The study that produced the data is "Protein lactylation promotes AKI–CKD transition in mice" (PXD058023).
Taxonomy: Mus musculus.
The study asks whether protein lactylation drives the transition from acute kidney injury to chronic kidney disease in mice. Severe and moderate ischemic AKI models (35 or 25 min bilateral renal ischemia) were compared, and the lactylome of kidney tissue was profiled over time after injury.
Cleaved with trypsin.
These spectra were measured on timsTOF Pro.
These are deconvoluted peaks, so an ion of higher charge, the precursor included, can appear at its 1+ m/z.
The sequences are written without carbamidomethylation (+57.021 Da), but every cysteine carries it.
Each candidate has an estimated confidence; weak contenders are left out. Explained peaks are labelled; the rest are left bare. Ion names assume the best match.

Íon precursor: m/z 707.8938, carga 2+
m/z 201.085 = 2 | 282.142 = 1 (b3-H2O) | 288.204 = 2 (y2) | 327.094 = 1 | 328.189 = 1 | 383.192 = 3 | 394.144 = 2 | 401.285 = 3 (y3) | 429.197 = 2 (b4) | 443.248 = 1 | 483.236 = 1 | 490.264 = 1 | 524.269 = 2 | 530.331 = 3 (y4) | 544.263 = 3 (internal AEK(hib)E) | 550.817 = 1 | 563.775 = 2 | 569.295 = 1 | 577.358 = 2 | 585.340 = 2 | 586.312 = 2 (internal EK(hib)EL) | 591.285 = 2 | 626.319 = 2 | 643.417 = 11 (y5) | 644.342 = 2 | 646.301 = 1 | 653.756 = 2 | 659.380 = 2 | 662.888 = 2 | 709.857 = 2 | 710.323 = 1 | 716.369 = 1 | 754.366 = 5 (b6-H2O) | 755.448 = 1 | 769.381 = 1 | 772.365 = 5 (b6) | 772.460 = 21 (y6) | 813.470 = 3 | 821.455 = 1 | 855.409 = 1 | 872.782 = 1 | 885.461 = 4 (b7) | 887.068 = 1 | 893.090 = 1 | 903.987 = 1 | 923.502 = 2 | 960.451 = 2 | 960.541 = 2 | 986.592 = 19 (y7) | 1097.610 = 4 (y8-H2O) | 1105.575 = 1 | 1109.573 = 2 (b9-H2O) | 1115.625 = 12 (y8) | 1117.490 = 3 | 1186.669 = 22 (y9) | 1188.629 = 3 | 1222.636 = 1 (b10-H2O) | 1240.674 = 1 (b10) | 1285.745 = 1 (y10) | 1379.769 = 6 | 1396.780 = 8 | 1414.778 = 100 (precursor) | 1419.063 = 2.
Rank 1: EVAEK(hib)ELELLR
How sure: fairly high
Modifications: hydroxyisobutyrylation on K5; Explained intensity: 74%; Bonds covered: 10 of 10; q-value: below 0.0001; Order taken from the database: none